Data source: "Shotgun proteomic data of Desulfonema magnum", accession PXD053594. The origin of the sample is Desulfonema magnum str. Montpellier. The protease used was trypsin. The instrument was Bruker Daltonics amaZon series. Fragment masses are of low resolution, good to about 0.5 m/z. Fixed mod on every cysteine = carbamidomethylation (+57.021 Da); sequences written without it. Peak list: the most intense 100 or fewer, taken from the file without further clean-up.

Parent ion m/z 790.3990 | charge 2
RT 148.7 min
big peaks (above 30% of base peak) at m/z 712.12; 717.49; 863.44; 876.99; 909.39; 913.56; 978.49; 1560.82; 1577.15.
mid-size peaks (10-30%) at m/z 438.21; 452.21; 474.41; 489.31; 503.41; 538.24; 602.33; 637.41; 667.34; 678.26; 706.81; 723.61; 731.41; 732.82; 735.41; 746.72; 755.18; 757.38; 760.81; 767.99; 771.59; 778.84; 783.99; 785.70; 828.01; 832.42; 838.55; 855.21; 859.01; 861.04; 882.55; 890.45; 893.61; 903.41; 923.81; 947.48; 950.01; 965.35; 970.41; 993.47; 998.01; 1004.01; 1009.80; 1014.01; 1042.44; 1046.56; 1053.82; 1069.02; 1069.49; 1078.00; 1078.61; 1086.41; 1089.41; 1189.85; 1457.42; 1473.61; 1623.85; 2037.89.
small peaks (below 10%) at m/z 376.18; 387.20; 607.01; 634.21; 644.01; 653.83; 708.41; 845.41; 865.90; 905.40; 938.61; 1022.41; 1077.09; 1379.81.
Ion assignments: y7 863.44; b6 717.49; y8 978.49; y4 538.24; y11²⁺ 667.34; b5 602.33; b9 1042.44; y5 637.41; b4 489.31; b3 376.18; y7-H2O 845.41
Possible sequences:
  FVELLDPEVFSER	secure
Modified residues: none; Calculated monoisotopic mass: 1578.7930 Da; Mass error: -6.0 ppm; Organism: Desulfonema magnum; Precursor neutral mass: 1578.783 Da